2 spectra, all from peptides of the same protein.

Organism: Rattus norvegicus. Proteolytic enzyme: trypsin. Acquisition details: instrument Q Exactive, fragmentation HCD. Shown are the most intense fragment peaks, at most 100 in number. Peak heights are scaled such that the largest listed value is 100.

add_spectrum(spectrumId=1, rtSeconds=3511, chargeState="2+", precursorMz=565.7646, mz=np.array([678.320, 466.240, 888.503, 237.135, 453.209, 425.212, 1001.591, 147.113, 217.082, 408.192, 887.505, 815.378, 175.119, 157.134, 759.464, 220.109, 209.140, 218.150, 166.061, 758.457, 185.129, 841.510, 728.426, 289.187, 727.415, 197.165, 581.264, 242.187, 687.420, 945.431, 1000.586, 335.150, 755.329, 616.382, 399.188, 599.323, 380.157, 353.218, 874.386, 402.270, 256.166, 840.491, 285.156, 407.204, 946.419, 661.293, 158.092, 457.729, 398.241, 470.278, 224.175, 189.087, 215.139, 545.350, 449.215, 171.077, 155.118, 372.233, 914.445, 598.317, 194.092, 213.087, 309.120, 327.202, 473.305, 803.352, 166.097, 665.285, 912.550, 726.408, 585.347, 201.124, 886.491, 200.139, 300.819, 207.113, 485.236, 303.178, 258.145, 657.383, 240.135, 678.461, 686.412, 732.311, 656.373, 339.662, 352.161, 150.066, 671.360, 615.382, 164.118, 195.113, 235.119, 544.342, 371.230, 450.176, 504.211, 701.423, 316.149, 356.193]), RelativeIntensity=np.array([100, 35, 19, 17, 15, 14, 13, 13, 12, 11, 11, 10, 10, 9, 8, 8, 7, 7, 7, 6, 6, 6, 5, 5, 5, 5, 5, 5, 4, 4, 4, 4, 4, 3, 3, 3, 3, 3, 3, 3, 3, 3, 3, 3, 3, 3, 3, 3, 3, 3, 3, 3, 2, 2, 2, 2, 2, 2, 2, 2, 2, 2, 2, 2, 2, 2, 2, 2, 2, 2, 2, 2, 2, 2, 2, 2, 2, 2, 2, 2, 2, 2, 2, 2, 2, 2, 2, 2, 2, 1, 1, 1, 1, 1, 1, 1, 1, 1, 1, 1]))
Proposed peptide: TDVHPDYGAR [confident]
Marked peaks: 158.092: y1-NH3; 175.119: y1; 189.087: a2; 209.140: VH-CO internal; 213.087: PD internal; 217.082: b2; 235.119: HP internal; 237.135: VH internal; 303.178: y3; 316.149: b3; 339.662: y6++; 352.161: DVH internal; 399.188: y7-H2O++; 408.192: y7++; 425.212: a4; 449.215: y4-NH3; 453.209: b4; 457.729: y8++; 466.240: y4; 504.211: PDYGA internal; 581.264: y5; 661.293: y6-NH3; 665.285: b6; 678.320: y6; 815.378: y7; 914.445: y8

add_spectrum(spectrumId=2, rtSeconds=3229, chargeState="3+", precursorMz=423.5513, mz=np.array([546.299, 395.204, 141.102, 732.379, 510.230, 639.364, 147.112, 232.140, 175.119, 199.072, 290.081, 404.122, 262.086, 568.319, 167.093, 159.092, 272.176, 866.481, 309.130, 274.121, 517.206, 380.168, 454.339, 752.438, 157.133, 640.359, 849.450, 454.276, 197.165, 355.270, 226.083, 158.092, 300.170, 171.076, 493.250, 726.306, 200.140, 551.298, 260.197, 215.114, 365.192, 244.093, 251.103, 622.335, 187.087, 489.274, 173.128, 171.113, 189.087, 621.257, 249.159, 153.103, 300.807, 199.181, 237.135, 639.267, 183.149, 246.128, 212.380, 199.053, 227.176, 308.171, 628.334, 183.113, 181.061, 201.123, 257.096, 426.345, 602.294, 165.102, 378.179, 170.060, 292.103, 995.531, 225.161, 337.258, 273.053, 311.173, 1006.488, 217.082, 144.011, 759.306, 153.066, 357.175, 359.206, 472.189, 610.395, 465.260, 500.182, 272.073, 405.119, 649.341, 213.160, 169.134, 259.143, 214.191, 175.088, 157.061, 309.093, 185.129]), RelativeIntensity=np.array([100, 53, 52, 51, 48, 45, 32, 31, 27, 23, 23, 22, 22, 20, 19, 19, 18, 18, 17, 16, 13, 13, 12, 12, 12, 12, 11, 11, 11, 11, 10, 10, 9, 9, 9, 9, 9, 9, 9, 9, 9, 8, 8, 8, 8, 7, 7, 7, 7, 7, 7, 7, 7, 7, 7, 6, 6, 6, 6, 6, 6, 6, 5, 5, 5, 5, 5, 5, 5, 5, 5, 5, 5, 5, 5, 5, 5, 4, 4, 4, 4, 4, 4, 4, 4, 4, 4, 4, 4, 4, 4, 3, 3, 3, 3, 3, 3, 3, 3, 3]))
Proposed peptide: LC[Carbamidomethyl]ENIANH[Carbamidomethyl]LK [fairly confident]
Marked peaks: 147.112: y1; 246.128: a2; 260.197: y2; 274.121: b2; 454.276: y3; 500.182: b4-NH3; 517.206: b4; 551.298: y4-NH3; 568.319: y4; 622.335: y5-NH3; 752.438: y6; 849.450: y7-NH3; 866.481: y7; 995.531: y8

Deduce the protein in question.
Catalase (Cat, P04762).

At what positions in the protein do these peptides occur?
LCENIANHLK (459-468), TDVHPDYGAR (483-492).

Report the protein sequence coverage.
4% of the sequence (20 out of 527 residues).